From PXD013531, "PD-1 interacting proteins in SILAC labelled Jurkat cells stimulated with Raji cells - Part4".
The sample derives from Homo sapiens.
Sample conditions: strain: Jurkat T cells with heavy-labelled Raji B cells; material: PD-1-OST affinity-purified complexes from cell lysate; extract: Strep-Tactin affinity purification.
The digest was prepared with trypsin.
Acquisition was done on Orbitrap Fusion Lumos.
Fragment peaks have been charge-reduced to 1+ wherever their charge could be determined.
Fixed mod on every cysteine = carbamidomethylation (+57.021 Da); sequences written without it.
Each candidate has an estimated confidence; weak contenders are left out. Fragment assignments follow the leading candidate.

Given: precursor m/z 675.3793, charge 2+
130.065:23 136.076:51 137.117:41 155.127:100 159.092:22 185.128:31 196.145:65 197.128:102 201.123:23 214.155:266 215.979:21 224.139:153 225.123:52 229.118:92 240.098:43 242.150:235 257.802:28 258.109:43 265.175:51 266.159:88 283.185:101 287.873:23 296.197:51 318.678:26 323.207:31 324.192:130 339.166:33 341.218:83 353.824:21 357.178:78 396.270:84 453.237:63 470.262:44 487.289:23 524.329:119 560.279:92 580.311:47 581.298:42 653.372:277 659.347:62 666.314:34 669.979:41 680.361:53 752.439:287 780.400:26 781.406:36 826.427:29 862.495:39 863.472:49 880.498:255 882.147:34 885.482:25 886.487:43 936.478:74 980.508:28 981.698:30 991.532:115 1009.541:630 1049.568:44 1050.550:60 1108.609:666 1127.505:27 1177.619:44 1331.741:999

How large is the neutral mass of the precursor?
The expression (m/z − 1.00728) × 2 evaluates to 1348.744 Da.

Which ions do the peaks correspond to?
y1 +K[Label:13C(6)15N(2)]	155.13
y2 +Q	283.19
y3 +I	396.27
y4 +Q	524.33
y5 +E	653.37
y6 +V	752.44
y7 +Q	880.50
y8 +E	1009.54
y9 +V	1108.61
b2 +QL	242.15
b3 +V	341.22
b4 +E	470.26
b7 +QVE	826.43
y1-H2O	137.12
y2-H2O	265.18
y2-NH3	266.16
y5-NH3^2	318.68
y7-H2O	862.50
y7-NH3	863.47
y8-H2O	991.53
b2-H2O	224.14
b2-NH3	225.12
b3-H2O	323.21
b3-NH3	324.19
b4-NH3	453.24
b5-H2O	580.31
b5-NH3	581.30
b6-NH3	680.36
b8-H2O	936.48
b9-H2O	1049.57
b9-NH3	1050.55
b10-H2O	1177.62
a2	214.16
internal VE-CO	201.12
internal VE	229.12
internal EQ-H2O	240.10
internal EQ	258.11
internal VEQ-H2O	339.17
internal VEQ	357.18

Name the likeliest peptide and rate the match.
QLVEQVEQIQK[Label:13C(6)15N(2)] [99%]

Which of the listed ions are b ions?
b2, b3, b4 and b7.

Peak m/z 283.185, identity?
That peak, m/z 283.185, is y2: the last 2 residues (QK), charge 1+.

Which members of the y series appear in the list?
y1, y2, y3, y4, y5, y6, y7, y8 and y9.

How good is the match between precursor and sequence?
Calculation gives m/z 675.3794, hence an error of -0.1 ppm.